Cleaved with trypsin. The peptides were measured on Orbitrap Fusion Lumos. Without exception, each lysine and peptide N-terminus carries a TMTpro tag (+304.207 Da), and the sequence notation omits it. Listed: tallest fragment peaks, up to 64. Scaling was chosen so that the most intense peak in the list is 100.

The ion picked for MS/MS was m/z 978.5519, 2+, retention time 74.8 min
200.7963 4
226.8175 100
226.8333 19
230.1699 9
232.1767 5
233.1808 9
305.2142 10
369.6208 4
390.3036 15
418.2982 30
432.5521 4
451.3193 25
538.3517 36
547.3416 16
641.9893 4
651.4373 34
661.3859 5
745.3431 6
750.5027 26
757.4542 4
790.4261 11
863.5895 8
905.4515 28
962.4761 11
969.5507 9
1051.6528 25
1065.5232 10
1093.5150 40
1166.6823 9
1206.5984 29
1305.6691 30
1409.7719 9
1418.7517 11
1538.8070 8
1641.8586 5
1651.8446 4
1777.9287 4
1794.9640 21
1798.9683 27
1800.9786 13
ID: IENEN[+0.9840]GMIVLSK
Estimated probability: 99%
Molecular formula: C73[13C]14H148N16[15N]4O27S
Error: -0.1 ppm
Intensity explained: 64%
Order taken from the database: none
Fragment assignments:
  305.2142 cleaved tag
  390.3036 a1
  418.2982 b1
  451.3193 y1
  538.3517 y2
  547.3416 b2
  651.4373 y3
  661.3859 b3
  750.5027 y4
  790.4261 b4
  863.5895 y5
  905.4515 b5
  962.4761 b6
  969.5507 precursor-18(2+)
  1051.6528 y7
  1065.5232 a7
  1093.5150 b7
  1166.6823 y8
  1206.5984 b8
  1305.6691 b9
  1409.7719 y10
  1418.7517 b10
  1538.8070 y11